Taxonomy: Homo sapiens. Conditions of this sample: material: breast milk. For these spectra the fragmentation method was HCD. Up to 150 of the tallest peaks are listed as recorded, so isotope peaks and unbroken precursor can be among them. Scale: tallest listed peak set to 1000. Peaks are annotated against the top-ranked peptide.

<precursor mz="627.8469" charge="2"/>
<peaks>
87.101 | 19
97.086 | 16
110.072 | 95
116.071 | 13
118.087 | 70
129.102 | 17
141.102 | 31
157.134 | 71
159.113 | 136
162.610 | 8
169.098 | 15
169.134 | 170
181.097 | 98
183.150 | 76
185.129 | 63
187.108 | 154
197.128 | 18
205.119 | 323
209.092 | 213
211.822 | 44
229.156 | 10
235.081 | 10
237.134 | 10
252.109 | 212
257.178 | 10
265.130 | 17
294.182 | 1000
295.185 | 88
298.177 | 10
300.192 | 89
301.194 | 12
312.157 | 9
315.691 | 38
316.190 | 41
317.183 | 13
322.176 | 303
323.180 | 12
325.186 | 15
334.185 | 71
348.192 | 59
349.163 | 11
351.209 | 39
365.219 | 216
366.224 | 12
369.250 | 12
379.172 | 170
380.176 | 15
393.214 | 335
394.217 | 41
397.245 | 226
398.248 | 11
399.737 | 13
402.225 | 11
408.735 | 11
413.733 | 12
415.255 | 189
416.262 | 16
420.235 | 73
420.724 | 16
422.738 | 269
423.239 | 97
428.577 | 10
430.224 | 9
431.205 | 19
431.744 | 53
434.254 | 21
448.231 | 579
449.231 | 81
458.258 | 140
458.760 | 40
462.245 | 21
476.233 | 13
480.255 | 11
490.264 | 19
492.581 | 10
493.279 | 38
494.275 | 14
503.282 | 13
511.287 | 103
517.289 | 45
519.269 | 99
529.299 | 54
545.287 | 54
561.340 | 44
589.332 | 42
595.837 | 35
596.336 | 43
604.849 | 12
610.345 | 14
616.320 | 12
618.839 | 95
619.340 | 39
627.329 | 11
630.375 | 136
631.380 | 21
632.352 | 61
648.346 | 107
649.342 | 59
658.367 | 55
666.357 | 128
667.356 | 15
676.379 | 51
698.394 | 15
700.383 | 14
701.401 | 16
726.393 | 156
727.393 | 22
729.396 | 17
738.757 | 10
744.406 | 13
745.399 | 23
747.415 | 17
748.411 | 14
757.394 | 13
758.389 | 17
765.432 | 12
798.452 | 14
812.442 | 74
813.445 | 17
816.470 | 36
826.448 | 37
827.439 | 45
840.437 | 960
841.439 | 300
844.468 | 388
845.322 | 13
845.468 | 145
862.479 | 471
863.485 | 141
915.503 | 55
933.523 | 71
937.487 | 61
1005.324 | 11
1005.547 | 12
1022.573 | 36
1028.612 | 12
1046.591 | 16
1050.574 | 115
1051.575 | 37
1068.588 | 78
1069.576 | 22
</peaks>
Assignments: 118.087 [y1 +V], 205.119 [y2 +S], 415.255 [y4 +PI], 529.299 [y5 +N], 666.357 [y6 +H], 765.432 [y7 +V], 862.479 [y8 +P], 431.744 [y8 2+], 933.523 [y9 +A], 1046.591 [y10 +L], 209.092 [b2 +(pyro)-QP], 322.176 [b3 +L], 393.214 [b4 +A], 490.264 [b5 +P], 589.332 [b6 +V], 726.393 [b7 +H], 840.437 [b8 +N], 420.724 [b8 2+], 937.487 [b9 +P], 1050.574 [b10 +I], 187.108 [y2-H2O], 300.192 [y3-H2O], 397.245 [y4-H2O], 511.287 [y5-H2O], 648.346 [y6-H2O], 747.415 [y7-H2O], 844.468 [y8-H2O], 422.738 [y8-H2O 2+], 915.503 [y9-H2O], 458.258 [y9-H2O 2+], 181.097 [a2], 294.182 [a3], 365.219 [a4], 561.340 [a6], 812.442 [a8], 1022.573 [a10], 618.839 [prec-H2O 2+], 141.102 [int AP-CO], 157.134 [int LA-CO], 169.098 [int AP], 169.134 [int PV-CO], 185.129 [int LA], 197.128 [int PV], 237.134 [int VH], 252.109 [int HN], 298.177 [int PIS], 325.186 [int NPI], 334.185 [int PVH], 349.163 [int HNP], 448.231 [int PVHN], 462.245 [int HNPI], 545.287 [int PVHNP], 658.367 [int PVHNPI], 110.072 [imm H], 295.185 [a3 isotope], 301.194 [y3-H2O isotope], 323.180 [b3 isotope], 366.224 [a4 isotope], 394.217 [b4 isotope], 398.248 [y4-H2O isotope], 416.262 [y4 isotope], 423.239 [y8-H2O 2+ isotope], 449.231 [int PVHN isotope], 458.760 [y9-H2O 2+ isotope], 619.340 [prec-H2O 2+ isotope], 667.356 [y6 isotope], 727.393 [b7 isotope], 748.411 [y7-H2O isotope], 813.445 [a8 isotope], 841.439 [b8 isotope], 845.468 [y8-H2O isotope], 863.485 [y8 isotope], 1051.575 [b10 isotope]
Proposed peptide: (pyro)-QPLAPVHNPISV [99%]
Monoisotopic mass: 1253.6768 Da
Explained intensity: 82%
Protein match: Beta-casein (CSN2, P05814)
Organism: Homo sapiens
Precursor neutral mass: 1253.679 Da